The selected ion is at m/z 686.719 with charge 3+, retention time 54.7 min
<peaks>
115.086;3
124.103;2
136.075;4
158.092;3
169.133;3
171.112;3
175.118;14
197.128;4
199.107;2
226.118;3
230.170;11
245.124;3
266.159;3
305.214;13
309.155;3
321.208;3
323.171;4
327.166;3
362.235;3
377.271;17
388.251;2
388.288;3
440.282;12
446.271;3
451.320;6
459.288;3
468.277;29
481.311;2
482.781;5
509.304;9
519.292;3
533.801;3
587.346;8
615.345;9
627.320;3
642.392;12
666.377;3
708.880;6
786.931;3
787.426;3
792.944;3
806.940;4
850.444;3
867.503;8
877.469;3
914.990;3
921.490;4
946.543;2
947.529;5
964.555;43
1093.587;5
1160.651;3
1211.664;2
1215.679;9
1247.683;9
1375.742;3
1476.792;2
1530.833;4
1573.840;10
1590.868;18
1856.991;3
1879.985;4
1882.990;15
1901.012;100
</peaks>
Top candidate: [+304.2071]-YPTQSGRPPQPVLASR (90%)
Explained intensity: 51% | Bonds covered: 7 of 15 | Protein match: ATP-dependent RNA helicase DDX24 (Ddx24, Q9ESV0) | Position in protein: 809-824 | Protein's organism: Mus musculus | Neutral mass: 2057.135 Da | Order not fixed by the main ion series: P2-T3, Q4-R7, P9-Q10, P11-V12, L13-S15
Fragment assignments: 136.075 = Imm-Y, 158.092 = y1-NH3, 169.133 = internal PV-CO, 171.112 = internal PT-CO, 175.118 = y1, 197.128 = internal PV, 199.107 = internal PT, 226.118 = internal PQ, 245.124 = y2-NH3, 305.214 = tag ion, 309.155 = internal PTQ-H2O, 323.171 = internal PPQ, 327.166 = internal PTQ, 440.282 = a1, 446.271 = y4, 468.277 = b1, 482.781 = y9++, 519.292 = internal PPQPV, 627.320 = internal PTQSGR, 642.392 = y6, 666.377 = b3, 708.880 = b10++, 786.931 = y15-H2O++, 787.426 = y15-NH3++, 806.940 = b12++, 867.503 = y8, 946.543 = y9-H2O, 947.529 = y9-NH3, 964.555 = y9, 1160.651 = y11-NH3, 1247.683 = y12-NH3, 1375.742 = y13-NH3, 1476.792 = y14-NH3, 1573.840 = y15-NH3, 1590.868 = y15

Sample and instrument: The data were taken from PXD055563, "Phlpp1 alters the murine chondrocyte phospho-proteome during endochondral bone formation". The material is from Mus musculus. Cleaved with trypsin. These spectra were measured on Orbitrap Fusion Lumos.